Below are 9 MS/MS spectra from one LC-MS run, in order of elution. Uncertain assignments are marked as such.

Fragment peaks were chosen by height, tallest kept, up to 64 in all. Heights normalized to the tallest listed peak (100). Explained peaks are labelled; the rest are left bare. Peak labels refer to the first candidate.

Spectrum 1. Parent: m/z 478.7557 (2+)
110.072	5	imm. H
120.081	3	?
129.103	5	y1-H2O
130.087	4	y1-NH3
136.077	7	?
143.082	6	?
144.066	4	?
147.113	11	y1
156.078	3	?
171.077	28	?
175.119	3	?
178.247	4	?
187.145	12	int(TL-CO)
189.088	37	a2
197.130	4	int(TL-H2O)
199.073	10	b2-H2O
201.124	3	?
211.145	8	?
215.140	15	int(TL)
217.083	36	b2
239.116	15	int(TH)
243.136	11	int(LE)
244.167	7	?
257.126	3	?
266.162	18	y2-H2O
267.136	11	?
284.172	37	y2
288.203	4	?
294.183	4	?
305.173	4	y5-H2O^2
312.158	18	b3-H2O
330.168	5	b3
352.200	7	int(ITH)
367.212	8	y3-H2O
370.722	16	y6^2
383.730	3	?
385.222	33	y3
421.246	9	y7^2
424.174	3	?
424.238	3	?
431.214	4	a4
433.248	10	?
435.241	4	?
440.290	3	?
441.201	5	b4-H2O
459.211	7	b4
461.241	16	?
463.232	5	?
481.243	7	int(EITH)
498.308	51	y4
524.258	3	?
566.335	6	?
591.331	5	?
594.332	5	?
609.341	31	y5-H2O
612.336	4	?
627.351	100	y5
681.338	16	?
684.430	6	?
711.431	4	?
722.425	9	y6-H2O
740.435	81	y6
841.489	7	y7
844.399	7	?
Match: N[Deamidated]TLEITHK
Chance of being right: 99%
Also possible: none
Mods: deamidation on N1 | Elemental formula: C41H69N11O15 | Bond coverage: 7 of 7 | Neutral mass: 955.497 Da | Stretches of unproven order: none

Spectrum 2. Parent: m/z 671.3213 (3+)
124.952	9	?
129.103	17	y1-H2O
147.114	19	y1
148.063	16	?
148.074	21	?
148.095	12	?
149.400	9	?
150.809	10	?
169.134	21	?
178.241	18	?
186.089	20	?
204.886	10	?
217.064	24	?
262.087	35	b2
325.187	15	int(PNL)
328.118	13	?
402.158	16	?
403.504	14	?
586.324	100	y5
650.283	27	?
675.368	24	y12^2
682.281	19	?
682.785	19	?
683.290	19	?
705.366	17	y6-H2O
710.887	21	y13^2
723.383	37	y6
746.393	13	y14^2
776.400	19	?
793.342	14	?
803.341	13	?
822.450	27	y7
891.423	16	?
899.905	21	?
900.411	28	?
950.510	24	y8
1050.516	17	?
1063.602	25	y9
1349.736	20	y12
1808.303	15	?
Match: M[Oxidation]NN[Deamidated]GSAAGTQLQVHPNLDK
Chance of being right: 90%
Also possible: none
Mods: oxidation on M1 and deamidation on N3 | Elemental formula: C82H134N26O31S | Bond coverage: 10 of 18 | Neutral mass: 2010.942 Da | Stretches of unproven order: M1-N2, N3-S5, G8-Q10, P15-D18

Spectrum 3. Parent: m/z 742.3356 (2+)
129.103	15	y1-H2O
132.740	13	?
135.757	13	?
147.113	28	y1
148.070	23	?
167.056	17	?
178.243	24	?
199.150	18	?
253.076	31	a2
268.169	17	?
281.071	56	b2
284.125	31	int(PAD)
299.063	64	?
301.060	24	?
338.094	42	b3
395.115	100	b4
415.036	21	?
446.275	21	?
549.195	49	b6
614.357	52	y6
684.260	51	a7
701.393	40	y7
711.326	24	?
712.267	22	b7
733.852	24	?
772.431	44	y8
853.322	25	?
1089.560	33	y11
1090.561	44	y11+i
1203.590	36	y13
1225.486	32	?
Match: C[Pyro-carbamidomethyl]HGGPGYASPADAIK
Chance of being right: 75%
Also possible: none
Neutral mass: 1482.657 Da

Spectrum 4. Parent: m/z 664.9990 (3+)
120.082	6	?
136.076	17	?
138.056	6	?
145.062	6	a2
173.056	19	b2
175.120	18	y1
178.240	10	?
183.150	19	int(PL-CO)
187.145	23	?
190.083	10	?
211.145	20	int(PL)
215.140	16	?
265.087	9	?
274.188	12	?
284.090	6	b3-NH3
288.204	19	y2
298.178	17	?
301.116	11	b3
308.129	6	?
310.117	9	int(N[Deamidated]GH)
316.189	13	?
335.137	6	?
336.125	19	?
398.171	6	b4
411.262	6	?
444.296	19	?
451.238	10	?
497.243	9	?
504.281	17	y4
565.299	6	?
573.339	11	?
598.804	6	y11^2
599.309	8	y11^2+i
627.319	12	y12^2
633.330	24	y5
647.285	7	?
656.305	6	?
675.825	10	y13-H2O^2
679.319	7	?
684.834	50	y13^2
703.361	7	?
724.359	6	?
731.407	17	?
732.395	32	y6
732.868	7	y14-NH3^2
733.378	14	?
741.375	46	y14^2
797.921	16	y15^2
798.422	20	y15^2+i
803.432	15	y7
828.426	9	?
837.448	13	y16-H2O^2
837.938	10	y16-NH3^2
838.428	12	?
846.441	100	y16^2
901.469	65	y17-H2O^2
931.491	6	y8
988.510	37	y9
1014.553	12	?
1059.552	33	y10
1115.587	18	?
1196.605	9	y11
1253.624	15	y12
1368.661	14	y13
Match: GDQPLLN[Deamidated]GHAGQAVESELR as its M+1 isotope
Chance of being right: 90%
Also possible: none
Mods: deamidation on N7 | Elemental formula: C83H134N26O31 | Bond coverage: 16 of 18 | Neutral mass: 1991.975 Da (M+1 peak) | Stretches of unproven order: G1-D2, S16-E17

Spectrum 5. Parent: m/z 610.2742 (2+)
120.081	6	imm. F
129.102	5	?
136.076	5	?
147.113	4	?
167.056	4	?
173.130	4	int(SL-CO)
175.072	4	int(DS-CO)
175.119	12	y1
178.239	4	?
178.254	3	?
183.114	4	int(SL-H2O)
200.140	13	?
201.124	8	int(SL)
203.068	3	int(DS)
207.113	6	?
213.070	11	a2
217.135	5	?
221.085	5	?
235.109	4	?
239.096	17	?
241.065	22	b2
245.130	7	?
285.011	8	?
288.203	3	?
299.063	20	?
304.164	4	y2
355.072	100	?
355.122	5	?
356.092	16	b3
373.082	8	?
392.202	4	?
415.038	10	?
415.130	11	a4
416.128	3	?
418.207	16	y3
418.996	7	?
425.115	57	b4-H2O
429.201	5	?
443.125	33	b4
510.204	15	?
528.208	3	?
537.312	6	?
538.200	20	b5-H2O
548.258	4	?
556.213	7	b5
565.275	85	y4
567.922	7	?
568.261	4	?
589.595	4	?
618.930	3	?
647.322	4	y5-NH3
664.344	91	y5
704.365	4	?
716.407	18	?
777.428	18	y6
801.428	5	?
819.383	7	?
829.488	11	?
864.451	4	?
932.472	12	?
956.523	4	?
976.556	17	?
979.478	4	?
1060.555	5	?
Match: C[Pyro-carbamidomethyl]PDSLVFNER
Chance of being right: 75%
Also possible: none
Neutral mass: 1218.534 Da

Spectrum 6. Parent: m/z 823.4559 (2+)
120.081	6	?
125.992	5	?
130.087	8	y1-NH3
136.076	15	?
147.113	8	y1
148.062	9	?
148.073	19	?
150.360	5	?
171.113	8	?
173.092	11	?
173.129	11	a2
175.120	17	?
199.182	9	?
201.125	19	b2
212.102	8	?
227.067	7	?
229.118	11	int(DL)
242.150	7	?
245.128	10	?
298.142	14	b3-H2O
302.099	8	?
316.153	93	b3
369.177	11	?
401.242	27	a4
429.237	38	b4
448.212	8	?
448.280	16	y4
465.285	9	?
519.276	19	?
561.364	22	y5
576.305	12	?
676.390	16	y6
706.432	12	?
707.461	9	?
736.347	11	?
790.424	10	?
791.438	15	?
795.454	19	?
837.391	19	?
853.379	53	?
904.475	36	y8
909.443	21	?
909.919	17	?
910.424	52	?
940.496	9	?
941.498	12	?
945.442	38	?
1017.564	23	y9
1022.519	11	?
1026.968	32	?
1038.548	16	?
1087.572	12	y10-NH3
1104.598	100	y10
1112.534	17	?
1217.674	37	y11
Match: ISDLISINNN[Deamidated]LTSIK
Chance of being right: 95%
Also possible: none
Mods: deamidation on N10 | Elemental formula: C71H124N18O26 | Bond coverage: 10 of 14 | Neutral mass: 1644.897 Da | Stretches of unproven order: I1-S2, T12-I14

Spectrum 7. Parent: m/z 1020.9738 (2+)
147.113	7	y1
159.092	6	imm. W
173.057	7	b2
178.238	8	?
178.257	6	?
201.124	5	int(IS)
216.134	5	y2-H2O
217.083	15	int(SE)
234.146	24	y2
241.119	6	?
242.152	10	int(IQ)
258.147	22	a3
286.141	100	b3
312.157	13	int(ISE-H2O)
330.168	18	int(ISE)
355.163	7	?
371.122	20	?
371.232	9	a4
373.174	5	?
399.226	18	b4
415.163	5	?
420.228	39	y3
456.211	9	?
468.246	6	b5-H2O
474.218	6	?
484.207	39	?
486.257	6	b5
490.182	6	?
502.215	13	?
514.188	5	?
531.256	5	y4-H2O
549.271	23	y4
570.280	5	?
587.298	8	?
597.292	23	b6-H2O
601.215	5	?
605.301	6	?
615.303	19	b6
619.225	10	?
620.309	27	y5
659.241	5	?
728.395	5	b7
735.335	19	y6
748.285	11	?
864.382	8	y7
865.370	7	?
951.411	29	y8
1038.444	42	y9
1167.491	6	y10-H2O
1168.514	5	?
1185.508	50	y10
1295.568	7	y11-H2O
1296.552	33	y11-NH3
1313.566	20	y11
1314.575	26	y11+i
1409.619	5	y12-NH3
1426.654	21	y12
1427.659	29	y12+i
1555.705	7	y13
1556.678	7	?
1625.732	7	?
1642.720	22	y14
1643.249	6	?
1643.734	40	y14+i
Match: N[Deamidated]GLISEIQFSSEDAEWSK
Chance of being right: 99%
Also possible: none
Mods: deamidation on N1 | Elemental formula: C89H133N21O34 | Bond coverage: 16 of 17 | Neutral mass: 2039.933 Da | Stretches of unproven order: N1-G2

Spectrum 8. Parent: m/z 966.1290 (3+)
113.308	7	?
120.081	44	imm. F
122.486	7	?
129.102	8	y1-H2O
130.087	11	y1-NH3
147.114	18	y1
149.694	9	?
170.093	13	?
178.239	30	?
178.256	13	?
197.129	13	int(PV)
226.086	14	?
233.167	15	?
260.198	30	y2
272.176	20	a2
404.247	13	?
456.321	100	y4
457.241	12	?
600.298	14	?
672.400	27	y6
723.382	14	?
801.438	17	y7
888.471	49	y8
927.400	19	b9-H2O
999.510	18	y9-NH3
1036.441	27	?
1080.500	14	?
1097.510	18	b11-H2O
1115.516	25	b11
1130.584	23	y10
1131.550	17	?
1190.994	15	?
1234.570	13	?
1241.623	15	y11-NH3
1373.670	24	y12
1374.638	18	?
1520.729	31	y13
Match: WLATGGEDDVAFLFDQNQSESEPVLK as its M+1 isotope
Chance of being right: 90%
Also possible: none
Mods: none | Elemental formula: C129H191N31O45 | Bond coverage: 10 of 25 | Neutral mass: 2895.365 Da (M+1 peak) | Stretches of unproven order: W1-A11, F12-L13, D15-Q16, N17-Q18, S21-E22, P23-V24

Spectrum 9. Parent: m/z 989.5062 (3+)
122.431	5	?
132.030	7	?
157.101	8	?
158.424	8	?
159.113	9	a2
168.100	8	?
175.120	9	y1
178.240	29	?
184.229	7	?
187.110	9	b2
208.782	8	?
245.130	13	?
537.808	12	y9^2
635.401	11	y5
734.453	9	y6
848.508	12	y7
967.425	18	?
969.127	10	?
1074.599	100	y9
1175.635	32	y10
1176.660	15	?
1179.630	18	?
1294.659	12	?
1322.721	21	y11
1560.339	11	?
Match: SVSPAIEMNLEGLSSQFTPENVYLALR as its M+1 isotope
Chance of being right: 90%
Also possible: none
Mods: none | Elemental formula: C131H209N33O43S | Bond coverage: 8 of 26 | Neutral mass: 2965.497 Da (M+1 peak) | Stretches of unproven order: S1-V2, S3-Q16, P19-E20, Y23-L26

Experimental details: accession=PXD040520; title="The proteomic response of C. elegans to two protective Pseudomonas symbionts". The sample material stems from Caenorhabditis elegans. Sample details: material: whole body; genotype: wild type; treatment: Pseudomonas lurida MYb11; time: 12 h post L4 (young adult); medium: peptone-free medium plates. Proteolysis was carried out with trypsin. Fragment spectra were generated by HCD and measured on Orbitrap Fusion Lumos.